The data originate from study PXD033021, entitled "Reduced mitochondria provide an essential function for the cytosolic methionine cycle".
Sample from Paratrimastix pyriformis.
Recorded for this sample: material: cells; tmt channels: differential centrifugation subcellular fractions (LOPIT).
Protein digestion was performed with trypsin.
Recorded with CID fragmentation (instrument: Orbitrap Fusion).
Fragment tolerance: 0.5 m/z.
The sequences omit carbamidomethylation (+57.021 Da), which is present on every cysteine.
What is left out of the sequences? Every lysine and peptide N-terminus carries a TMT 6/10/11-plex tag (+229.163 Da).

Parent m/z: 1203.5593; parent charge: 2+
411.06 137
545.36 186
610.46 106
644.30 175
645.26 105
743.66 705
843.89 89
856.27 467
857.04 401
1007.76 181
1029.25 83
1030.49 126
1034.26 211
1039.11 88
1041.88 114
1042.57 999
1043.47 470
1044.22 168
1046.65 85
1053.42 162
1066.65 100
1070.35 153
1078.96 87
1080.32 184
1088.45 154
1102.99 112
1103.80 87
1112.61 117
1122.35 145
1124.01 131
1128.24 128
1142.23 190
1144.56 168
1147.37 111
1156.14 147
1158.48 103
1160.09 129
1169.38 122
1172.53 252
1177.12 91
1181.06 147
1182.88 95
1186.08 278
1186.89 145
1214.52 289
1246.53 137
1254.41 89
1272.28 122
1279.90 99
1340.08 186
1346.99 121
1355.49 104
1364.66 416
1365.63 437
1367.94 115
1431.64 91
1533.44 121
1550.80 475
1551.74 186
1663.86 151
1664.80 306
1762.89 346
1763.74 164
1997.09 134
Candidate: EADVVIWDGGNNDFSFYQT (probable, 90%)
Mods: only the fixed ones | Molecular formula: C106[13C]4H153N24[15N]O36 | Calculated monoisotopic mass: 2405.1015 Da | Bond coverage: 7 of 18 | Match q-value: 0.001 | Source protein: Cobalamin synthesis protein P47K (PAPYR_6463, A0ABQ8UME8) | Position in protein: 778-796 | Taxon: Paratrimastix pyriformis | Specificity: one end was not made by the enzyme
Ion assignments:
1042.57	b7
743.66	b5
1550.80	y13
1043.47	b7 isotope
856.27	b6
1365.63	y12 isotope
1364.66	y12
1762.89	y15
1214.52	b9
545.36	b3
1551.74	y13 isotope
644.30	b4
1763.74	y15 isotope
1663.86	y14
411.06	y3